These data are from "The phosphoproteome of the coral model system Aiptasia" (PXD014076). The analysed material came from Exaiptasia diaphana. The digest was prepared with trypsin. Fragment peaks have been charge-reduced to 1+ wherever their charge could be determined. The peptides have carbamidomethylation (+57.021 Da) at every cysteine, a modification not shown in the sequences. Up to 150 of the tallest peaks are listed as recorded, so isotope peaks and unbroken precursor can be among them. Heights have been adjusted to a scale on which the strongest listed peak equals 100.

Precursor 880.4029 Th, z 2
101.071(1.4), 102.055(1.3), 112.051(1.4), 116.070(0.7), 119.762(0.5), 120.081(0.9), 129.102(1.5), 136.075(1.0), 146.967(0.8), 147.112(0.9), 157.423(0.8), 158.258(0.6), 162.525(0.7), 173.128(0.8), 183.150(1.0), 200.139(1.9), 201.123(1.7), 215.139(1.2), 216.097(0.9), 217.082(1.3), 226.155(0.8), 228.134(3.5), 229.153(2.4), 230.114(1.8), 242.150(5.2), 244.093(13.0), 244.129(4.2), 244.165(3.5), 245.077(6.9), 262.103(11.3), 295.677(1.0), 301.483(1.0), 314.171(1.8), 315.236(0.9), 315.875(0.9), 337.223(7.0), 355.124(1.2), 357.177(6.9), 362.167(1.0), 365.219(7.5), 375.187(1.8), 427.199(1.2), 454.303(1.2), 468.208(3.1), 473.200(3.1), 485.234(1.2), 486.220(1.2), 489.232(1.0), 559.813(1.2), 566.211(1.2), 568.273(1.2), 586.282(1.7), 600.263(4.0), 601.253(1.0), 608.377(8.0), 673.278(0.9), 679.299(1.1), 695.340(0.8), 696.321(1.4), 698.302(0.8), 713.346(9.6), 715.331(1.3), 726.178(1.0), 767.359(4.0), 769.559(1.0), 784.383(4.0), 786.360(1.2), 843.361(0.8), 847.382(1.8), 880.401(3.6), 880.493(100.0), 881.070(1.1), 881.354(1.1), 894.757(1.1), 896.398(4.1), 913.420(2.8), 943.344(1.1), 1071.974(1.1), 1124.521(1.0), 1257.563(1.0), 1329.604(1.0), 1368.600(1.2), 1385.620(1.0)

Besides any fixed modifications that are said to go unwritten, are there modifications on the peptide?
No modifications to list.

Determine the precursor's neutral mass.
With 1.00728 as the proton mass, (m/z − 1.00728) × 2 = 1758.791 Da.

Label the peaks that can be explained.
* 101.07 = imm. Q
* 102.06 = imm. E
* 200.14 = a(2)
* 228.13 = b(2)
* 230.11 = int TQ
* 242.15 = int QL
* 244.09 = y(2)-H2O
* 245.08 = y(2)-NH3
* 262.10 = y(2)
* 314.17 = int LAE
* 357.18 = b(3)
* 375.19 = y(3)
* 473.20 = int TQDQ
* 485.23 = y(4)-H2O
* 486.22 = y(4)-NH3
* 600.26 = b(5)
* 695.34 = b(6)-H2O
* 696.32 = b(6)-NH3
* 713.35 = b(6)
* 767.36 = b(7)-NH3
* 784.38 = b(7)
* 847.38 = y(7)
* 880.40 = p++
* 896.40 = b(8)-NH3
* 913.42 = b(8)
* 1124.52 = b(10)-H2O
* 1257.56 = b(11)
* 1368.60 = b(12)-NH3
* 1385.62 = b(12)

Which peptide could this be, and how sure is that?
#1 NLEDQLAETQDQLQD, secure

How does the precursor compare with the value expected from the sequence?
m/z calculated: 880.4027. Resulting error: +0.3 ppm.

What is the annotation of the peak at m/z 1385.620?
What appears at m/z 1385.620 is b(12), namely the first 12 residues (NLEDQLAETQDQ), charge 1+.

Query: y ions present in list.
y2, y3 and y7.